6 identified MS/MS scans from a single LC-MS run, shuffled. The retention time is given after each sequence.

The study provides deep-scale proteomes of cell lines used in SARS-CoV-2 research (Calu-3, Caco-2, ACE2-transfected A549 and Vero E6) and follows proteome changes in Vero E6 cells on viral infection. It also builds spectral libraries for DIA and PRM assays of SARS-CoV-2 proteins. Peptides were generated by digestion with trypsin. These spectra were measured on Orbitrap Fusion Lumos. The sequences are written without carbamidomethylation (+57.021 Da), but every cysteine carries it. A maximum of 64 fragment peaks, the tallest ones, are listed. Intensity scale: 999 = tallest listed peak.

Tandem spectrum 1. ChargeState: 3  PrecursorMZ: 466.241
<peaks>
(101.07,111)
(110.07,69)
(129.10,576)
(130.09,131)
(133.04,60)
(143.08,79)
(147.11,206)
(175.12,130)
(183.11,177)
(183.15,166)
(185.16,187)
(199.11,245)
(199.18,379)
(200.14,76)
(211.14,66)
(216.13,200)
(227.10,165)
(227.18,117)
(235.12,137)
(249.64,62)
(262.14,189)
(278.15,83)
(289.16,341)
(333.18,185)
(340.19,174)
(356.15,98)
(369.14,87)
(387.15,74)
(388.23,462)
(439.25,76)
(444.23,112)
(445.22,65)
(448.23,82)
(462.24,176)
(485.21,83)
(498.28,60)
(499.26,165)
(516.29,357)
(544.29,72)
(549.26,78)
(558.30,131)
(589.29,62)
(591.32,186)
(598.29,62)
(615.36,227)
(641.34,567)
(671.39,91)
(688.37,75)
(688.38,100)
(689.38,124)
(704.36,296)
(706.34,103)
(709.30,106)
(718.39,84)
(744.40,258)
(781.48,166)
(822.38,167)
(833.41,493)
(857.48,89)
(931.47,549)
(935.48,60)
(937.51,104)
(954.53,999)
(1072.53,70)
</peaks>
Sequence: QVPHILCSPSMK
Estimated probability: 99%
Peak labels:
101.07	a1
110.07	H immonium
129.10	y1-H2O
130.09	y1-NH3
133.04	C(cam) immonium
147.11	y1
200.14	a2
278.15	y2
444.23	b4-H2O
445.22	b4-NH3
462.24	b4
549.26	y5
558.30	b5-NH3
671.39	b6-NH3
709.30	y6
822.38	y7
935.48	b8
1072.53	y9
Retention time: 8.1 min

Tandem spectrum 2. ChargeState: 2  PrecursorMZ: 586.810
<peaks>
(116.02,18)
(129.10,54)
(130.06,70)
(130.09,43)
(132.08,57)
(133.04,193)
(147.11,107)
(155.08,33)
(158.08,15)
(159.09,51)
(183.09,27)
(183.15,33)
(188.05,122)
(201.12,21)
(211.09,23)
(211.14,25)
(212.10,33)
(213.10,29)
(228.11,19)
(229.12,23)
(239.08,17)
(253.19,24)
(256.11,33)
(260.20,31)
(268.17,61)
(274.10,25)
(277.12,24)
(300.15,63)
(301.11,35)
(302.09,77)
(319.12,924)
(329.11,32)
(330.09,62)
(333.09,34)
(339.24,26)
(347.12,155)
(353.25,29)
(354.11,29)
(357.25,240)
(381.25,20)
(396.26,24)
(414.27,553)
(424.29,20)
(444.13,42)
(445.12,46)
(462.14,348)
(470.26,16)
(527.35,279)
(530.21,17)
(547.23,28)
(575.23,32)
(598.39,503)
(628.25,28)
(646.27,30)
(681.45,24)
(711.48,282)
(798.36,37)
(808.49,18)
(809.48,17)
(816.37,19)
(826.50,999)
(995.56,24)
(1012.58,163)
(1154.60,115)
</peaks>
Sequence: CWDIALGPLK
Estimated probability: 99%
Peak labels:
129.10	y1-H2O
130.09	y1-NH3
133.04	a1
147.11	y1
155.08	internal GP
159.09	W immonium
183.15	internal PL-CO
201.12	internal DI-CO
211.14	internal PL
229.12	internal DI
260.20	y2
268.17	internal LGP
300.15	internal DIA
319.12	a2
329.11	b2-H2O
339.24	y3-H2O
347.12	b2
357.25	y3
381.25	internal LGPL
396.26	y4-H2O
414.27	y4
444.13	b3-H2O
462.14	b3
527.35	y5
547.23	a4
575.23	b4
598.39	y6
646.27	b5
711.48	y7
798.36	b7-H2O
808.49	y8-H2O
809.48	y8-NH3
816.37	b7
826.50	y8
995.56	y9-NH3
1012.58	y9
Retention time: 13.8 min

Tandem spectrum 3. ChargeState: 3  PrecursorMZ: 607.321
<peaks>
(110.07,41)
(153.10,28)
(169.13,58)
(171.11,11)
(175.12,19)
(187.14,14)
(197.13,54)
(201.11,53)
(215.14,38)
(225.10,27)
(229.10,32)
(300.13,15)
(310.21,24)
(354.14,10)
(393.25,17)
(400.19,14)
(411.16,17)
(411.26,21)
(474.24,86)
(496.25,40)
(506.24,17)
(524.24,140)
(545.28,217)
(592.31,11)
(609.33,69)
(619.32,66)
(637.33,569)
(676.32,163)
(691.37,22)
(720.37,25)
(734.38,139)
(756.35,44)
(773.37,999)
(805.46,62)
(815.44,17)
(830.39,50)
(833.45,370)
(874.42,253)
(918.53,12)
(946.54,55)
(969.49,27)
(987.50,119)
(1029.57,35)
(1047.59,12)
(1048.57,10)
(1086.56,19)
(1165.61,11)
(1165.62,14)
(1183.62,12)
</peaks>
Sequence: HSEGLLPVITPMAGNQR
Estimated probability: 99%
Peak labels:
110.07	H immonium
169.13	internal PV-CO
171.11	internal GL
175.12	y1
187.14	internal IT-CO
197.13	internal PV
201.11	internal PM-CO
215.14	internal IT
225.10	b2
229.10	internal PM
300.13	internal PMA
310.21	internal LPV
354.14	b3
400.19	y3-NH3
411.16	b4
411.26	internal PVIT
474.24	y4
496.25	a5
506.24	b5-H2O
524.24	b5
545.28	y5
592.31	y11++
609.33	a6
619.32	b6-H2O
637.33	b6
676.32	y6
734.38	b7
756.35	y7-NH3
773.37	y7
805.46	a8
815.44	b8-H2O
833.45	b8
874.42	y8
946.54	b9
969.49	y9-H2O
987.50	y9
1029.57	b10-H2O
1047.59	b10
1165.62	y11-H2O
1183.62	y11
Retention time: 11.8 min

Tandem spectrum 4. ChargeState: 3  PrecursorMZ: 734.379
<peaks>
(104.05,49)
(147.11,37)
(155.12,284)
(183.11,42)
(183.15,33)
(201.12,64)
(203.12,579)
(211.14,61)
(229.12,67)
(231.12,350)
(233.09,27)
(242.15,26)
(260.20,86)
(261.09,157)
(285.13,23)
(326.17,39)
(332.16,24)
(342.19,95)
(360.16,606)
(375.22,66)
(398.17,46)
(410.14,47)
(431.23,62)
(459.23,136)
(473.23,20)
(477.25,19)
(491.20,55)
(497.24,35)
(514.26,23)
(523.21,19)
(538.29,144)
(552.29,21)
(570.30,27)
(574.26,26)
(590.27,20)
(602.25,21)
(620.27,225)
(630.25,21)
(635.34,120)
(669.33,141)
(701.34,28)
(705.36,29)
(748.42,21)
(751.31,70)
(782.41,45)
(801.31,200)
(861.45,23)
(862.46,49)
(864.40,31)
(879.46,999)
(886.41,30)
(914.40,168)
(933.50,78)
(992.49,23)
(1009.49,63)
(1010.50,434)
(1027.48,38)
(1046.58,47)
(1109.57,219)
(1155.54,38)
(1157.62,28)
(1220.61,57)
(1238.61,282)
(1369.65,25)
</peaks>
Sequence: HFTEDGNILQLANLPDLYK
Estimated probability: 98%
Peak labels:
147.11	y1
285.13	b2
538.29	y4
602.25	a5
630.25	b5
635.34	y5
748.42	y6
801.31	b7
862.46	y7
886.41	a8
914.40	b8
933.50	y8
1027.48	b9
1046.58	y9
1155.54	b10
1157.62	y10-NH3
Likely interfering peptide: VMEVMPLMYDLK, 2+, precursor 734.86. Ions: b2 231.12, y2 260.20, b3 360.16, y3 375.22, b4 459.23, b5 590.27, y5 669.33, y6 782.41, y7 879.46, y8 1010.50, y9 1109.57, y10 1238.61, y11 1369.65
Retention time: 15.4 min

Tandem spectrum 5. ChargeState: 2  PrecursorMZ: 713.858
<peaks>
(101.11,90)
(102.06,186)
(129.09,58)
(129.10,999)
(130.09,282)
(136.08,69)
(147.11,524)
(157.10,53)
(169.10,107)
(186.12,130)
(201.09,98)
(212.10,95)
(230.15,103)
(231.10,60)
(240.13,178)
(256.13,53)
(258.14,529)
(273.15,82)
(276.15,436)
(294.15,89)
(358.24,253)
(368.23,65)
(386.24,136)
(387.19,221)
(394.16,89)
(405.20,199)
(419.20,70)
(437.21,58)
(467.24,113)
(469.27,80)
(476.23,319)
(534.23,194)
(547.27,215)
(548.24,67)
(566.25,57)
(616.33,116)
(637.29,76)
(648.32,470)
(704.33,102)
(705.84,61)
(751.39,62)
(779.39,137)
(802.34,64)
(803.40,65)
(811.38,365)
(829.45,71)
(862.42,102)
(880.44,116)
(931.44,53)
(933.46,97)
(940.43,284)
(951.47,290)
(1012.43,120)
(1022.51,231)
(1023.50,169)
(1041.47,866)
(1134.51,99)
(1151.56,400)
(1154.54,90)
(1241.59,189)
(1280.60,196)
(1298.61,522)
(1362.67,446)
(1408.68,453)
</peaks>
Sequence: KGSITEYTAAEEK
Estimated probability: 99%
Peak labels:
101.11	a1
102.06	E immonium
129.10	y1-H2O
130.09	y1-NH3
136.08	Y immonium
147.11	y1
169.10	b2-NH3
186.12	b2
201.09	internal AE
231.10	internal TE
256.13	b3-NH3
258.14	y2-H2O
273.15	b3
276.15	y2
358.24	a4
368.23	b4-H2O
386.24	b4
387.19	y3-H2O
394.16	internal TEY
405.20	y3
467.24	b9-H2O++
469.27	b5-H2O
476.23	y4
547.27	y5
616.33	b6
648.32	y6
779.39	b7
811.38	y7
880.44	b8
933.46	b9-H2O
940.43	y8
1022.51	b10
1041.47	y9
1151.56	b11
1241.59	y11
1280.60	b12
1298.61	y12
Retention time: 5.3 min

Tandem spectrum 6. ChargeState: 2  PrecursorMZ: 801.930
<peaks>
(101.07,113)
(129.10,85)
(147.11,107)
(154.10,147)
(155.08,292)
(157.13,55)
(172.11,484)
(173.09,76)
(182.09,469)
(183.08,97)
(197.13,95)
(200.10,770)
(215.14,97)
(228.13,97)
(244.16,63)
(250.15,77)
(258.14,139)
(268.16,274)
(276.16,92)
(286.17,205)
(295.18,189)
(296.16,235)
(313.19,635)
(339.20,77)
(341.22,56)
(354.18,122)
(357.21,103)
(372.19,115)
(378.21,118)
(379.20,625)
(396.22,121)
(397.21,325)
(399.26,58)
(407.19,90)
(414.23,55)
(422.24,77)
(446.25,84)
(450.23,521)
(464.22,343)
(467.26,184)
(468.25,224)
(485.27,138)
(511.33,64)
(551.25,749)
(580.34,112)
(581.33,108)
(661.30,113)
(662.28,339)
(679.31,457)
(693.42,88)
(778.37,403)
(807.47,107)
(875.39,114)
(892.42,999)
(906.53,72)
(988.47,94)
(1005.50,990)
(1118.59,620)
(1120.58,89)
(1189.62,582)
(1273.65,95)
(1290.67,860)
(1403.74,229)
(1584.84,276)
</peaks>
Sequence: QAITALLNVQSGMEK
Estimated probability: 99%
Peak labels:
101.07	a1
129.10	y1-H2O
147.11	y1
155.08	internal TA-H2O
172.11	a2
173.09	internal TA
182.09	b2-H2O
183.08	b2-NH3
197.13	internal IT-H2O
200.10	b2
215.14	internal IT
228.13	internal LN
258.14	y2-H2O
268.16	internal AIT-H2O
276.16	y2
286.17	internal AIT
295.18	b3-H2O
296.16	b3-NH3
313.19	b3
341.22	internal LLN
357.21	internal AITA
372.19	internal VQSG
396.22	b4-H2O
397.21	b4-NH3
399.26	internal ITAL
407.19	y3
414.23	b4
464.22	y4
467.26	b5-H2O
468.25	b5-NH3
485.27	b5
551.25	y5
580.34	b6-H2O
581.33	b6-NH3
661.30	y6-H2O
662.28	y6-NH3
679.31	y6
693.42	b7-H2O
778.37	y7
807.47	b8-H2O
875.39	y8-NH3
892.42	y8
906.53	b9-H2O
988.47	y9-NH3
1005.50	y9
1118.59	y10
1189.62	y11
1273.65	y12-NH3
1290.67	y12
1403.74	y13
Retention time: 12.7 min